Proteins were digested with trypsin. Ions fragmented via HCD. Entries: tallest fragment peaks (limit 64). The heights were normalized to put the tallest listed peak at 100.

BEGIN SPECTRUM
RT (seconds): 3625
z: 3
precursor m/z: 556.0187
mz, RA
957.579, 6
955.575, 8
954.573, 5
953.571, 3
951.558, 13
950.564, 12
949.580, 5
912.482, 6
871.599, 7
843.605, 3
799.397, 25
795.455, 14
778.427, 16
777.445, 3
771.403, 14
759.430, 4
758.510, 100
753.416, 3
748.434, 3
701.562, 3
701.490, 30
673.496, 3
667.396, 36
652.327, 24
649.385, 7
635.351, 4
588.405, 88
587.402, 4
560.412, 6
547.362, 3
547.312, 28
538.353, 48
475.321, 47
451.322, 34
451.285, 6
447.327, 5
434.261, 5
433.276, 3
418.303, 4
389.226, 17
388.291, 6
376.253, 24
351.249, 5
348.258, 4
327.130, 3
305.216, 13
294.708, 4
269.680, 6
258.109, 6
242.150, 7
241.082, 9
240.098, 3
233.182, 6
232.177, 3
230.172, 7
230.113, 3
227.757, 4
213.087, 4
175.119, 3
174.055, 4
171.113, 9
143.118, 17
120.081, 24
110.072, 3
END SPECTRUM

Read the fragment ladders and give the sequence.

A precursor at m/z 556.0187 with charge 3+ means a neutral mass of 1665.034 Da.

y ladder, read from the C-terminal end, beginning with water plus a proton (19.018):
y1 451.322: +432.304 = K(+304.21)
y2 538.353: +87.031 = S
y3 667.396: +129.043 = E
y4 795.455: +128.059 = Q
Gap from the last y ion to MH+: 870.59 = a stretch of undetermined residues

From a start of one proton (1.007), the b ions read from the N-terminal end:
b1 376.253: +375.246 = A with the terminal +304.21
b2 475.321: +99.068 = V
b3 588.405: +113.084 = L/I
b4 701.490: +113.085 = L/I
b5 758.510: +57.020 = G
b6 871.599: +113.089 = L/I

This spectrum was matched to [+304.2071]-AVLLGIQESK[+304.2071], which has a computed mass of 1665.032 Da. These steps cannot tell L from I.

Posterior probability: 0.99
Fragment ions: 143.118 -> int. LG-CO | 171.113 -> int. LG | 230.113 -> int. QE-CO | 240.098 -> int. QE-H2O | 242.150 -> int. IQ | 258.109 -> int. QE | 269.680 -> y2 2+ | 305.216 -> intact tag | 348.258 -> a1 | 376.253 -> b1 | 389.226 -> y4-H2O 2+ | 447.327 -> a2 | 451.322 -> y1 | 475.321 -> b2 | 538.353 -> y2 | 560.412 -> a3 | 588.405 -> b3 | 649.385 -> y3-H2O | 667.396 -> y3 | 673.496 -> a4 | 701.490 -> b4 | 758.510 -> b5 | 777.445 -> y4-H2O | 778.427 -> y4-NH3 | 795.455 -> y4 | 843.605 -> a6 | 871.599 -> b6